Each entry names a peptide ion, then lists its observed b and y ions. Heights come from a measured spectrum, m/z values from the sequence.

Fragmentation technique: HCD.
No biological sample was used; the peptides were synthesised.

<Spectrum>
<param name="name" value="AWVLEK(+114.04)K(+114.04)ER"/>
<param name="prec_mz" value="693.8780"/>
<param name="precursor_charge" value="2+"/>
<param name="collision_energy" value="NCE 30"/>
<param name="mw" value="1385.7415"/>
<mz_values>175.1190 258.1237 304.1616 357.1921 394.7223 459.2436 470.2762 515.7856 546.2994 565.3198 599.3188 658.3595 788.4373 841.4567 917.4799 1030.5640 1083.5946 1129.6324 1212.6372</mz_values>
<intensity_values>90 999 90 340 30 50 40 200 190 280 30 60 360 20 619 959 20 519 20</intensity_values>
<label>"y1" "b2" "y2" "b3" "y4++" "y5++" "b4" "y6++" "y3" "y7++" "b5" "y8++" "y4" "b6" "y5" "y6" "b7" "y7" "b8"</label>
</Spectrum>

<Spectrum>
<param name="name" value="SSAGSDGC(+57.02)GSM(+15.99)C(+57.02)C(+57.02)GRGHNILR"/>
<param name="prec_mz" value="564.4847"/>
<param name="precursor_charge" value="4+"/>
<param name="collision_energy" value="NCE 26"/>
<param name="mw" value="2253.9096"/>
<mz_values>175.0713 175.1190 246.1084 303.1299 390.1619 414.8696 461.7701 463.8814 492.8921 505.1889 511.8992 515.3300 541.7855 565.2428 584.2499 621.8008 622.5922 651.6029 670.6101 694.2891 709.4104 723.2998 738.8345 767.3452 847.3605 875.8713 933.3848 976.9008 1005.4115</mz_values>
<intensity_values>439 33 33 55 22 11 44 22 44 22 88 33 77 165 307 209 318 384 933 999 11 77 154 549 132 241 99 22 22</intensity_values>
<label>"b2" "y1" "b3" "b4" "b5" "y10+++" "y8++" "y11+++" "y12+++" "b6" "y13+++" "y4" "y9++" "y14+++" "y15+++" "y10++" "y16+++" "y17+++" "y18+++" "y19+++" "y6" "y20+++" "y12++" "y13++" "y14++" "y15++" "y16++" "y17++" "y18++"</label>
</Spectrum>

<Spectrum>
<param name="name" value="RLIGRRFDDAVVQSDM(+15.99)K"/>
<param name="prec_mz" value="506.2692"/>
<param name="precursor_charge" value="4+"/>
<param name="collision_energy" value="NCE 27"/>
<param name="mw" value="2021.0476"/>
<mz_values>147.1128 294.1482 338.8700 362.1707 377.2123 400.8914 433.9142 466.9370 496.2072 507.8014 509.6232 538.6339 565.3149 576.9762 600.8334 624.2657 625.9880 650.3677 699.9019 723.3342 893.4397 1008.4666</mz_values>
<intensity_values>62 312 281 31 609 94 234 265 78 31 203 47 47 999 31 78 78 140 47 62 78 31</intensity_values>
<label>"y1" "y2" "b8+++" "y6++" "b9+++" "b10+++" "b11+++" "b12+++" "y4" "b8++" "b13+++" "b14+++" "b9++" "b15+++" "b10++" "y5" "b16+++" "b11++" "b12++" "y6" "y8" "y9"</label>
</Spectrum>

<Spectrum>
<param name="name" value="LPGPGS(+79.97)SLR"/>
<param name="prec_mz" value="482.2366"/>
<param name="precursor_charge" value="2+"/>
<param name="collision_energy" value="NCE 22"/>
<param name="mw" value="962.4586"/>
<mz_values>175.1190 211.1441 268.1656 288.2030 348.6574 377.1682 425.6946 599.2549 676.2702 696.3076 753.3291 850.3818</mz_values>
<intensity_values>30 110 50 110 70 150 999 20 30 60 210 50</intensity_values>
<label>"y1" "b2" "b3" "y2" "y6++" "y7++" "y8++" "y5" "b7" "y6" "y7" "y8"</label>
</Spectrum>

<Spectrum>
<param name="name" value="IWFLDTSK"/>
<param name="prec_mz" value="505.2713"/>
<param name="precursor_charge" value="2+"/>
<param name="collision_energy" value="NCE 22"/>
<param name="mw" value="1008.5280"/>
<mz_values>300.1707 335.1925 447.2391 448.7292 450.2195 563.3035 710.3719 896.4512</mz_values>
<intensity_values>519 20 40 60 40 110 999 200</intensity_values>
<label>"b2" "y3" "b3" "y7++" "y4" "y5" "y6" "y7"</label>
</Spectrum>

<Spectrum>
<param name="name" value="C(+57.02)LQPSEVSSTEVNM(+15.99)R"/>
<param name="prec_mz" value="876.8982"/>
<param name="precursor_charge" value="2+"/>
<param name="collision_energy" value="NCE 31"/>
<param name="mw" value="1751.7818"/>
<mz_values>175.1190 274.1220 402.1806 436.1973 535.2657 664.3083 676.3115 765.3560 814.3763 852.3880 939.4200 1038.4884 1167.5310 1254.5631 1351.6158 1479.6744</mz_values>
<intensity_values>40 709 829 100 20 40 170 70 30 120 420 210 90 100 999 30</intensity_values>
<label>"y1" "b2" "b3" "y3" "y4" "y5" "y12++" "y6" "b7" "y7" "y8" "y9" "y10" "y11" "y12" "y13"</label>
</Spectrum>

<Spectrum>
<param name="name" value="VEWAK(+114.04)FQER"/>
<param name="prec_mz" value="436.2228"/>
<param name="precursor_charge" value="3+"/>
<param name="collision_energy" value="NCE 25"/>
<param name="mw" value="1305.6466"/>
<mz_values>175.1190 229.1183 290.1479 304.1616 364.6899 411.2169 415.1976 432.2201 438.2242 446.7354 486.2347 539.7751 566.7747 579.2885 604.2964 728.3726 821.4265 875.4410 892.4636</mz_values>
<intensity_values>150 609 60 230 40 250 140 410 30 260 60 879 100 999 120 40 370 30 350</intensity_values>
<label>"y1" "b2" "y4++" "y2" "b5++" "y5++" "b3" "y3" "b6++" "y6++" "b4" "y7++" "b8++" "y4" "y8++" "b5" "y5" "b6" "y6"</label>
</Spectrum>

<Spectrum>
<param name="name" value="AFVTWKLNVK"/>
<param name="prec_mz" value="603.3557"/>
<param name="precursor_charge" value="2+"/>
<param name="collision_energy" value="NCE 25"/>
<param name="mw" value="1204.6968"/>
<mz_values>147.1128 219.1128 246.1812 318.1812 360.2242 394.2449 419.2289 444.7687 473.3082 480.7687 494.3029 567.8372 601.4032 605.3082 733.4032 787.4825 846.4872 888.5302 960.5302 987.5986 1059.5986</mz_values>
<intensity_values>190 849 70 300 110 30 190 370 200 20 999 300 310 50 20 450 70 869 100 390 110</intensity_values>
<label>"y1" "b2" "y2" "b3" "y3" "y6++" "b4" "y7++" "y4" "b8++" "y8++" "y9++" "y5" "b5" "b6" "y6" "b7" "y7" "b8" "y8" "b9"</label>
</Spectrum>

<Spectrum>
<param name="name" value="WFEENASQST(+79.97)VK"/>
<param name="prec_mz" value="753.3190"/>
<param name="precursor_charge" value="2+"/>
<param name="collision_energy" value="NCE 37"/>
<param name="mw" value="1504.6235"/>
<mz_values>147.1128 246.1812 334.1550 463.1976 514.2272 592.2402 729.3179 800.3550 914.3979 1043.4406 1172.4830</mz_values>
<intensity_values>639 689 999 380 230 160 729 599 490 230 280</intensity_values>
<label>"y1" "y2" "b2" "b3" "y4" "b4" "y6" "y7" "y8" "y9" "y10"</label>
</Spectrum>

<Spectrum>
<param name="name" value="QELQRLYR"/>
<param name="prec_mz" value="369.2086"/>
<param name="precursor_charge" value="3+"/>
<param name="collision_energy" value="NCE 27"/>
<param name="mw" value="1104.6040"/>
<mz_values>175.1190 304.1874 338.1823 368.2166 424.7587 451.2664 466.2534 489.2800</mz_values>
<intensity_values>130 340 140 849 999 130 40 260</intensity_values>
<label>"y1" "y4++" "y2" "y5++" "y6++" "y3" "b7++" "y7++"</label>
</Spectrum>

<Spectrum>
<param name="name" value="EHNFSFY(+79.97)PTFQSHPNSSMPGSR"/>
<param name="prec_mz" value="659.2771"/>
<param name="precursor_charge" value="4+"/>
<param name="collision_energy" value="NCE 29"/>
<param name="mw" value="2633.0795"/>
<mz_values>175.1190 208.6162 267.1088 319.1725 381.1517 416.2252 466.7164 503.1787 528.2201 535.2458 543.9194 547.2657 578.7618 615.2521 642.7911 716.3253 721.3298 762.3206 766.8492 815.3755 835.3727 932.4254 936.8904 1005.3502 1069.4844 1156.5164</mz_values>
<intensity_values>70 70 100 40 100 390 150 70 80 50 290 60 80 110 160 490 70 290 330 999 70 539 90 190 70 50</intensity_values>
<label>"y1" "y4++" "b2" "y3" "b3" "y4" "y9++" "b7++" "b4" "y10++" "y15+++" "y5" "y11++" "b5" "y12++" "y13++" "y7" "b6" "y14++" "y15++" "y8" "y9" "y16++" "b7" "y10" "y11"</label>
</Spectrum>

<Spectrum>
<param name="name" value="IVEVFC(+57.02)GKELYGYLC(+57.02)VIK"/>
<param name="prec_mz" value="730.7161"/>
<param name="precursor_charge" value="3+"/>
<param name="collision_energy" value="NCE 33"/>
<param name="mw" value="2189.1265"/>
<mz_values>147.1128 213.1598 260.1969 342.2024 359.2653 441.2708 519.2960 632.3800 693.3785 721.8892 795.4433 801.9045 852.4648 875.4388 924.9730 989.4943 1015.5281 1039.0284 1062.5288 1128.6122 1175.6129 1257.6548 1442.7712</mz_values>
<intensity_values>300 999 280 519 170 90 310 210 50 140 220 320 789 380 240 639 519 160 230 300 110 270 130</intensity_values>
<label>"y1" "b2" "y2" "b3" "y3" "b4" "y4" "y5" "y11++" "y12++" "y6" "y13++" "y7" "y14++" "y15++" "y16++" "y8" "y17++" "b9" "y9" "b10" "y10" "y12"</label>
</Spectrum>

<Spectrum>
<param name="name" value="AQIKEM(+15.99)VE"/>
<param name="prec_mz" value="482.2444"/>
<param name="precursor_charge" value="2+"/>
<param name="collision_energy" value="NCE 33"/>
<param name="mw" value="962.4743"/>
<mz_values>148.0604 200.1030 247.1288 313.1870 359.1836 394.1642 441.2820 523.2068 570.3246 651.3018 717.3600 764.3859 816.4284</mz_values>
<intensity_values>569 999 170 130 100 60 30 60 160 380 400 679 70</intensity_values>
<label>"y1" "b2" "y2" "b3" "b6++" "y3" "b4" "y4" "b5" "y5" "b6" "y6" "b7"</label>
</Spectrum>

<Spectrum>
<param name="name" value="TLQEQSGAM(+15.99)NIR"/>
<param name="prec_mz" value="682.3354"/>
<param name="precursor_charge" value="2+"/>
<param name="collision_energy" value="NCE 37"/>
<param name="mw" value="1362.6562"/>
<mz_values>175.1190 215.1390 288.2030 339.1736 343.1976 382.6896 402.2459 472.2402 549.2814 620.3185 677.3399 764.3719 892.4305 1021.4731 1149.5317</mz_values>
<intensity_values>548 693 193 32 338 32 354 145 274 177 677 999 628 516 210</intensity_values>
<label>"y1" "b2" "y2" "y6++" "b3" "y7++" "y3" "b4" "y4" "y5" "y6" "y7" "y8" "y9" "y10"</label>
</Spectrum>